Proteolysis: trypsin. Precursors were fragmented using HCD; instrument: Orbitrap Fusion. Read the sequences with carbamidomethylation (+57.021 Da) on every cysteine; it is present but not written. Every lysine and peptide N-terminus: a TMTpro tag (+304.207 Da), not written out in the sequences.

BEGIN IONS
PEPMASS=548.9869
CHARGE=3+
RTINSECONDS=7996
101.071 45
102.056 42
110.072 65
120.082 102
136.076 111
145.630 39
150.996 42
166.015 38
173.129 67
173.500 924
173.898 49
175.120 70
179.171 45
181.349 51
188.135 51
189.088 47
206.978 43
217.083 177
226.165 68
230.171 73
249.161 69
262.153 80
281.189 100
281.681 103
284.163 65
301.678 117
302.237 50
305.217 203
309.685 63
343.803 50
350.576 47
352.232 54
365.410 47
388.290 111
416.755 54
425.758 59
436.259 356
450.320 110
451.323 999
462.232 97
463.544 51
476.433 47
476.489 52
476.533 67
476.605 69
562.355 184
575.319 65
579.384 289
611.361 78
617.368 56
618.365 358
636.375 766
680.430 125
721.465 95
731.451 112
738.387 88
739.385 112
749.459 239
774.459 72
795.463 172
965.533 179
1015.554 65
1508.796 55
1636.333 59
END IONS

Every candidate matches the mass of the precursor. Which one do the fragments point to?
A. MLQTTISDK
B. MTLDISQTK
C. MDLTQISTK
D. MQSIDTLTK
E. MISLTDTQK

E

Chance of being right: 99%
Peak annotations: 101.071: immonium Q | 189.088: int. TD-CO | 217.083: int. TD | 226.165: y1²⁺ | 281.681: y2-NH3²⁺ | 305.217: cleaved tag | 436.259: b1 | 451.323: y1 | 562.355: y2-NH3 | 579.384: y2 | 618.365: b3-H2O | 636.375: b3 | 680.430: y3 | 721.465: a4 | 731.451: b4-H2O | 749.459: b4 | 795.463: y4 | 965.533: b6